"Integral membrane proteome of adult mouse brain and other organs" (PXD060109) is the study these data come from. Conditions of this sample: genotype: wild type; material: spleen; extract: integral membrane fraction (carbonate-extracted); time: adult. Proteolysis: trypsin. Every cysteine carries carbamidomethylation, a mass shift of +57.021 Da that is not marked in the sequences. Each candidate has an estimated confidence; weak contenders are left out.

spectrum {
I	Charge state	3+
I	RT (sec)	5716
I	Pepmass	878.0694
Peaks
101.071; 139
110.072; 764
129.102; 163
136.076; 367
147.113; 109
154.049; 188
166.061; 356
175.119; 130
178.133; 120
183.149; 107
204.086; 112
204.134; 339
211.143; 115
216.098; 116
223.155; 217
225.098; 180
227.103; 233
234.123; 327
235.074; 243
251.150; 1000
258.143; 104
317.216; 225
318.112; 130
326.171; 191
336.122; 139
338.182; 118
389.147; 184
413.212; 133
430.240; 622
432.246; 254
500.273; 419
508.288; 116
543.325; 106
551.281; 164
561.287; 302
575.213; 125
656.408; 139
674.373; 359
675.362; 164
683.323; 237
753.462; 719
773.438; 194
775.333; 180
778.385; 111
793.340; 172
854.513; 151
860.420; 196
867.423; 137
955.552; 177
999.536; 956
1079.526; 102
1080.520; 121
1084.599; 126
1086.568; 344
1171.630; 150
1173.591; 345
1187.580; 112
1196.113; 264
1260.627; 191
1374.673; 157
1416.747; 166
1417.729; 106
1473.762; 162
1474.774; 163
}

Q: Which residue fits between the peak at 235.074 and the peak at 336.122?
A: The interval measures 101.048 and matches threonine (T), residue mass 101.048.

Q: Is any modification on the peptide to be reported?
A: Yes, namely oxidation on M2.

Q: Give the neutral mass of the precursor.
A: 2631.186 Da, which is the difference m/z − 1.00728 multiplied by 3.

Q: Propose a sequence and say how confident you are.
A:
* SM[Oxidation]TAGESLYSSQNSSSPEVIEDIGK, 0.99

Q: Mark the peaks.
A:
101.071 Q immonium
129.102 y(1)-H2O
136.076 Y immonium
147.113 y(1)
204.134 y(2)
235.074 b(2)
317.216 y(3)
318.112 b(3)-H2O
326.171 PEV internal
336.122 b(3)
389.147 b(4)-H2O
432.246 y(4)
500.273 y(9)++
561.287 y(5)
575.213 b(6)-H2O
674.373 y(6)
683.323 PEVIED internal
773.438 y(7)
775.333 b(8)-H2O
793.340 b(8)
999.536 y(9)
1086.568 y(10)
1173.591 y(11)
1260.627 y(12)
1374.673 y(13)
Further peaks fit a co-eluting peptide: LHSAVLGQSHSPPVAADHTEGPFSETTPLLPGTR, charge 4, m/z 877.45; its peaks: y(1) 175.119, b(2) 251.150, b(3) 338.182, y(4) 430.240, b(5) 508.288, y(5) 543.325, y(6) 656.408, y(7) 753.462, y(8) 854.513, y(9) 955.552, y(10) 1084.599, y(11) 1171.630